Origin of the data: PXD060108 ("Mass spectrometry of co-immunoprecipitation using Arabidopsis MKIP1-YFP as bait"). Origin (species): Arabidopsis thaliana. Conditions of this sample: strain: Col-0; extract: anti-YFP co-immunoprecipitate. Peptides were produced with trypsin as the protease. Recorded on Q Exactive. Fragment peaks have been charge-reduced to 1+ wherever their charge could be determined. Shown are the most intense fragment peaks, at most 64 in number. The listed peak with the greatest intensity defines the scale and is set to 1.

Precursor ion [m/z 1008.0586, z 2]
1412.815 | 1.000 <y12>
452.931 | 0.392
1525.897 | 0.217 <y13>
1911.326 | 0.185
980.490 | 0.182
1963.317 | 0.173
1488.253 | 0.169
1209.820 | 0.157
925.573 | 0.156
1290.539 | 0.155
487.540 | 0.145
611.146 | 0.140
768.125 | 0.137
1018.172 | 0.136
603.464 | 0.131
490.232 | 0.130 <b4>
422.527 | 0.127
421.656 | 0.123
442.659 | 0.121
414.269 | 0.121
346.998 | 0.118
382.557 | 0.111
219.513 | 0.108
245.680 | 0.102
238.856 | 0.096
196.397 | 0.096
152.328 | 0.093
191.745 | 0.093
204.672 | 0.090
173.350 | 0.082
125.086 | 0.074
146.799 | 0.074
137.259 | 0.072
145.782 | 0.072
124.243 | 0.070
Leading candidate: EFNVIGYTLLLSLIEYK
Conf.: weak